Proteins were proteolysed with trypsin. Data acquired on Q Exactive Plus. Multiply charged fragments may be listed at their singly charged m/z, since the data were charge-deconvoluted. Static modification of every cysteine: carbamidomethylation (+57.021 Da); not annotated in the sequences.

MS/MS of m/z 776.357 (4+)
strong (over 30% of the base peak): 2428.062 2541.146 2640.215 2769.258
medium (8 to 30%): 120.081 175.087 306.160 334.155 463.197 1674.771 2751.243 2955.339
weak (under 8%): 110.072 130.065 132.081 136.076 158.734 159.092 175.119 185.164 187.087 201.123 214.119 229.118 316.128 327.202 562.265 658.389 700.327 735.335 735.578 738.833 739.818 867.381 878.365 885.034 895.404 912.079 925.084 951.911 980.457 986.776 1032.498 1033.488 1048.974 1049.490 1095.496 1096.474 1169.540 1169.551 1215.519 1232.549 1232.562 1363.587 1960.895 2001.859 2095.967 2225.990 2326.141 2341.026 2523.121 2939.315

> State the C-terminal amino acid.
Arginine, R.

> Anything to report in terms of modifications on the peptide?
No, nothing to report.

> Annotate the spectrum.
175.12 → y1 +R
658.39 → y5
1032.50 → y9
1169.55 → y10 +H
738.83 → y13^2+ +GSY
1674.77 → y15 +PT
895.40 → y16^2+ +D
980.46 → y18^2+ +GI
2225.99 → y20 +EH
2341.03 → y21 +D
2428.06 → y22 +S
2541.15 → y23 +I
2640.22 → y24 +V
2769.26 → y25 +E
2955.34 → y26 +W
334.16 → b2 +FW
463.20 → b3 +E
562.27 → b4 +V
2523.12 → y23-H2O
2751.24 → y25-H2O
306.16 → a2
201.12 → int(IS)
229.12 → int(EV)
316.13 → int(WE)
110.07 → immonium H
120.08 → immonium F
136.08 → immonium Y
159.09 → immonium W

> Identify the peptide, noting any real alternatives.
FWEVISDEHGIDPTGSYHGDSDLQLER
Match probability: 0.99

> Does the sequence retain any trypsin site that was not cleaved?
There are none.

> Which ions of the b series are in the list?
b2, b3 and b4.